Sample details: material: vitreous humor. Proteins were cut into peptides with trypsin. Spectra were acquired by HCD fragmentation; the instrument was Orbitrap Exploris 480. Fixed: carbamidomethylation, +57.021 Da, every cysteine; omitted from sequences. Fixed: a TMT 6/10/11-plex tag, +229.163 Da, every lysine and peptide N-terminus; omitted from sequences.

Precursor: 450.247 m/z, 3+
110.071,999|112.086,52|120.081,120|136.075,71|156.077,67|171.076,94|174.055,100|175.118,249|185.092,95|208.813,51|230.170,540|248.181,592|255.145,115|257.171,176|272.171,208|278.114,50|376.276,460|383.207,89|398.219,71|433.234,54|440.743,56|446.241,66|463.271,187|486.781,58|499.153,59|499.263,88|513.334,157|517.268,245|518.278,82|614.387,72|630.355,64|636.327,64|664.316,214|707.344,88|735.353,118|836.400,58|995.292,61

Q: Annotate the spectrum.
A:
mz,ion
376.276,y1
513.334,y2
257.171,y2++
614.387,y3
446.241,b2
664.316,b3
735.353,b4
836.400,b5
636.327,a3
110.071,H immonium
230.170,cleaved tag

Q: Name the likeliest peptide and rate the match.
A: SEW[+31.9898]ATHK - 90%

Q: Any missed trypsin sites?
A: No missed cleavages.

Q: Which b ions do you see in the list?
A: b2, b3, b4 and b5.